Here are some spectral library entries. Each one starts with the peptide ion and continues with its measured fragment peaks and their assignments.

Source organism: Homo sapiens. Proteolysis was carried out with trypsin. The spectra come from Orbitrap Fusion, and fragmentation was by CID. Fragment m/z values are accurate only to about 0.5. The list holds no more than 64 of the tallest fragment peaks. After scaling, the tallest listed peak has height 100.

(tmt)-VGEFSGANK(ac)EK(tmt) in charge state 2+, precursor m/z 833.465
1511.8 9
1510.9 7
1509.8 13
1508.9 11
1508.0 9
1337.8 14 y10
1290.8 14 b10
1151.7 10 y8
1004.7 10 y7
880.7 7
877.9 7
825.0 12
824.2 33 parent-H2O++
822.4 9
821.7 14
820.3 14
818.6 39
817.1 10
815.6 100
813.4 10
812.3 37
810.9 14
808.8 7
807.2 11
806.3 11 b6
804.8 7
803.7 16
802.6 11
801.5 25
800.3 13
799.3 10
798.6 7
798.0 11
797.3 9
794.5 10
793.4 11
791.3 8
789.4 20 y4
787.1 9
785.1 10
783.7 10
779.9 32
775.1 9
768.9 8
765.4 7
755.6 12
754.4 7
753.2 16
749.1 11
741.2 7
737.7 10
734.0 6
730.5 6
718.4 12
716.8 13
682.9 8
675.3 7
674.1 7
664.5 10
662.3 8 b4
596.3 6
515.3 13 b3
505.3 7 y2
376.3 12 y1
Est. probability: 99%

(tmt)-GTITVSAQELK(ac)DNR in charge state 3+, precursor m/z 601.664
859.6 18 b7
816.5 22 y6
788.3 12
778.4 17
735.4 44
729.3 18
716.3 24
705.9 14
701.5 46 b5
700.2 49
689.5 13
687.3 52 y5
675.6 13
673.6 16
670.0 13
666.4 14
656.1 15
649.1 21
634.3 12
633.4 12
616.5 20
615.4 18 b10++
595.8 16
594.9 40
592.5 51
591.5 38
590.3 32
589.3 36
587.1 47
585.7 75
583.7 100
581.8 74
580.5 31
579.8 12
579.1 17
574.9 25
574.2 24 y4
569.5 28
561.3 11
559.5 18
558.7 69 b9++
557.2 13
556.1 20
552.7 12
551.8 16 y9++
549.7 12
547.3 12
545.2 16
543.4 23
539.1 13
537.6 12
502.2 15
500.0 12
473.0 13 y7++ or y12+++
460.3 13
430.2 18 b7++
421.2 52
404.2 25 y3
401.7 12
394.9 15
385.4 12
376.4 18
248.2 19
230.4 13
Est. probability: 99%